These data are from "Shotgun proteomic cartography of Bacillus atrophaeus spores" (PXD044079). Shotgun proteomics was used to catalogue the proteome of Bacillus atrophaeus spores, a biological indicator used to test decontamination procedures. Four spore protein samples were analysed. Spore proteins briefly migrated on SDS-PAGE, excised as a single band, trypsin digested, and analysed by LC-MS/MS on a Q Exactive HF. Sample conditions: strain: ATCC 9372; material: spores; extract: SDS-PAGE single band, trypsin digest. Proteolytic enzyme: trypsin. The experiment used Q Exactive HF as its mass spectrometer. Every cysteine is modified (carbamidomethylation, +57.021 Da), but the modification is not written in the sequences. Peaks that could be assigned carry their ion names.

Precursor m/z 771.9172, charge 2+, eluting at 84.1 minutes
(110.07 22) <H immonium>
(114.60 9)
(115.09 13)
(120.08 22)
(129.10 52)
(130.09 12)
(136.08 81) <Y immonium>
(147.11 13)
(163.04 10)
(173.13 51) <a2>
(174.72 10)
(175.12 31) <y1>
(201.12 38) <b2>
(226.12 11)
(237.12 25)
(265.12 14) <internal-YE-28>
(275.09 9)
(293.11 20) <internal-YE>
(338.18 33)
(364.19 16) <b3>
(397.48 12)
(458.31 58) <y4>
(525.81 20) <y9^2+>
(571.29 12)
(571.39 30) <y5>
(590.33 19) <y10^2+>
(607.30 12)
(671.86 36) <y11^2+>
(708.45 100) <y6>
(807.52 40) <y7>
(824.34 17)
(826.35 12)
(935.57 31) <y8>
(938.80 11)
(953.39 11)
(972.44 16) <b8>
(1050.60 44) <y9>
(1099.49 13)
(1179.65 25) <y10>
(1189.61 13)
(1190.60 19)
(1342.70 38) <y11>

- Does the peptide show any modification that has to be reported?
  No modifications to list.

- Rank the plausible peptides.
  SLYEDQVHIGIIR [0.99]